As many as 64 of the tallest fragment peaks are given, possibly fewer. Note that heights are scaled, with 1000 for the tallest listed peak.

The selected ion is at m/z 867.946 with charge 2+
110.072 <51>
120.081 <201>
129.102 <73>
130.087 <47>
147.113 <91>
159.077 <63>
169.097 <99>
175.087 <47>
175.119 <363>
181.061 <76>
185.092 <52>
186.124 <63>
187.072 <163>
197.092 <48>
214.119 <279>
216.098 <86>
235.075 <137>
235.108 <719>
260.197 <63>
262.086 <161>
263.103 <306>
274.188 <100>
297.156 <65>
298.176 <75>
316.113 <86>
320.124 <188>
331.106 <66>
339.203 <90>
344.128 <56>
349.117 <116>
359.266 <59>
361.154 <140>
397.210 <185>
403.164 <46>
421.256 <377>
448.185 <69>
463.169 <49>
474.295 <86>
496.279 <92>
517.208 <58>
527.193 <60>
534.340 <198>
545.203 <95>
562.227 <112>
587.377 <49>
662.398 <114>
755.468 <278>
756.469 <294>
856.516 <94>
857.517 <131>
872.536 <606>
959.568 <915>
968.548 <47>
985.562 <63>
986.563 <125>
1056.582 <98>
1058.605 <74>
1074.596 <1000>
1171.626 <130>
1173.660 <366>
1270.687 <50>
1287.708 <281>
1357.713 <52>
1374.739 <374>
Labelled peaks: 175.119 (y1+), 274.188 (y2+), 421.256 (y3+), 534.340 (y4+), 662.398 (y5+), 872.536 (y7+), 959.568 (y8+), 1074.596 (y9+), 1173.660 (y10+), 1287.708 (y11+), 1374.739 (y12+), 214.119 (b2+), 361.154 (b3+), 448.185 (b4+), 562.227 (b5+), 1056.582 (y9-H2O+), 1270.687 (y11-NH3+), 1357.713 (y12-NH3+), 197.092 (b2-NH3+), 297.156 (b3-CH4SO+), 344.128 (b3-NH3+), 545.203 (b5-NH3+), 186.124 (a2+), 185.092 (internal SP), 235.075 (internal M[+15.9949]S), 262.086 (internal NM[+15.9949]), 298.176 (internal SPL), 331.106 (internal NM[+15.9949]S-H2O), 339.203 (internal PLQ), 349.117 (internal NM[+15.9949]S), 120.081 (immonium F)
Possible identities:
* VNM[+15.9949]SNVDSPLQIFVR (prob. 99%)
Formula: C75H123N21O24S; Explained intensity: 62%; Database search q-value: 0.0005; Observed mass: 1733.877 Da

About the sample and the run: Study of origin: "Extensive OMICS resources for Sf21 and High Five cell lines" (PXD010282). The study's record names Spodoptera frugiperda and Trichoplusia ni. Sample conditions: strain: Sf21; material: cells; extract: tryptic peptides, high pH reversed-phase prefractionated; method: MaxQuant Andromeda peak list, HCD FTMS. Protein cleavage by trypsin. The peak lists were processed by MaxQuant, which moves fragments of known charge to their 1+ m/z.